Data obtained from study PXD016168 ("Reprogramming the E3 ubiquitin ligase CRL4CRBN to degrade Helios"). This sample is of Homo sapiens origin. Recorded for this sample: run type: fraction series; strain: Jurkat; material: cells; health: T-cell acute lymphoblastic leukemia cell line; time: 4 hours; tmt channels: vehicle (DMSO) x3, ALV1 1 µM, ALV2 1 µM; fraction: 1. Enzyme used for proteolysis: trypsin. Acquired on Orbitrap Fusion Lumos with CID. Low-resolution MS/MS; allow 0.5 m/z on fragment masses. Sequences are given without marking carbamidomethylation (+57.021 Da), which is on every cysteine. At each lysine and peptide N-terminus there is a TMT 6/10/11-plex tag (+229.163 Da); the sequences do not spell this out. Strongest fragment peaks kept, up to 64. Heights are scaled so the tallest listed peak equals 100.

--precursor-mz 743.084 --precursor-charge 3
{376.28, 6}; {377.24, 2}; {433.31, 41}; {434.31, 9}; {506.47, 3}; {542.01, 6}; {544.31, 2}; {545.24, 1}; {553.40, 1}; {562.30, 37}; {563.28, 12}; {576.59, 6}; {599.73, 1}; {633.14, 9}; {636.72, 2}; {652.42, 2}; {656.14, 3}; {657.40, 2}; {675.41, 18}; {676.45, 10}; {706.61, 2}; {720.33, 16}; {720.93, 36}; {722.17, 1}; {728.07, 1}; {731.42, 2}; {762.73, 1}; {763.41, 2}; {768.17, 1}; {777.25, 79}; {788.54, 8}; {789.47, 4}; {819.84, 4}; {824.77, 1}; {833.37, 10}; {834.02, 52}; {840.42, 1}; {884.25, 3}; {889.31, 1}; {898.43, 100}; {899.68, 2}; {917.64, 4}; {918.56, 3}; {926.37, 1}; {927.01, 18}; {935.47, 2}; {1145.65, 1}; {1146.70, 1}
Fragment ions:
- 376.28: y1 +K
- 433.31: y2 +G
- 562.30: y3 +E
- 675.41: y4 +L
- 788.54: y5 +L
- 917.64: y6 +E
- 652.42: b4
- 506.47: b9(2+)
- 542.01: b10(2+) +A
- 656.14: b12(2+) +S(fo)L
- 720.33: b13(2+) +E
- 777.25: b14(2+) +L
- 833.37: b15(2+) +L
- 898.43: b16(2+) +E
- 544.31: y3-18
- 377.24: y1 isotope
- 434.31: y2 isotope
- 545.24: y3-18 isotope
- 563.28: y3 isotope
- 676.45: y4 isotope
- 789.47: y5 isotope
Candidates:
1. VSHVSTGGGAS(fo)LELLEGK - high
Explained intensity: 70%
Cleavages seen: 9 of 17
Precursor neutral mass: 2226.230 Da
Residues the ladder does not order: V1-V4, S5-G9, S11-L12